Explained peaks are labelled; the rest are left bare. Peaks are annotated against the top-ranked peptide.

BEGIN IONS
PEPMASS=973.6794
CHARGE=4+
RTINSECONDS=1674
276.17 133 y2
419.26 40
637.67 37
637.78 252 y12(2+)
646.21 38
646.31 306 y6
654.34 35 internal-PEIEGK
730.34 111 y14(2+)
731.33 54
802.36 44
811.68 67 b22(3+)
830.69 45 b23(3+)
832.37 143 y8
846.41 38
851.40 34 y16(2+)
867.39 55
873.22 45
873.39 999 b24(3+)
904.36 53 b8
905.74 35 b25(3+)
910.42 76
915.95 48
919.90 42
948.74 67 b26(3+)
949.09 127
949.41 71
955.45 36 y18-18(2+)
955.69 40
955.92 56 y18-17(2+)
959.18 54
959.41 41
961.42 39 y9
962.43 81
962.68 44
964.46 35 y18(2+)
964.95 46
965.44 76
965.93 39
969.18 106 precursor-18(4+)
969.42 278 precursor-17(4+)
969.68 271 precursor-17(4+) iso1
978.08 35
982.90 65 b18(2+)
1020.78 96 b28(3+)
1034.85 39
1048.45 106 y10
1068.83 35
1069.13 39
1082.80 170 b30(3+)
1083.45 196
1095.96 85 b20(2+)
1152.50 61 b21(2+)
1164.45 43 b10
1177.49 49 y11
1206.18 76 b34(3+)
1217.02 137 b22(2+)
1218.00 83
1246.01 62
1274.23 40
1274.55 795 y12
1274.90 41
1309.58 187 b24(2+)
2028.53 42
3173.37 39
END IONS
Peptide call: SEREGESEMEGGSEREGKPEIEGKPESEGEPGSETR (0.90)
Modifications: none | Monoisotopic mass: 3890.6984 Da | Error: -2.6 ppm | Explained intensity: 74% | Protein: Transcription elongation factor A protein-like 4 (TCEAL4, Q96EI5) | Taxon: Homo sapiens | Neutral mass: 3890.688 Da | Stretches of unproven order: S1-E8, M9-E10, G11-K18, P19-E20, G29-E30, P31-E34, T35-R36

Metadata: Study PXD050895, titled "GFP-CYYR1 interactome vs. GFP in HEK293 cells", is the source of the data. Sampled organism(s): Homo sapiens. Enzyme used for proteolysis: trypsin. Acquisition details: instrument Q Exactive HF-X, fragmentation HCD.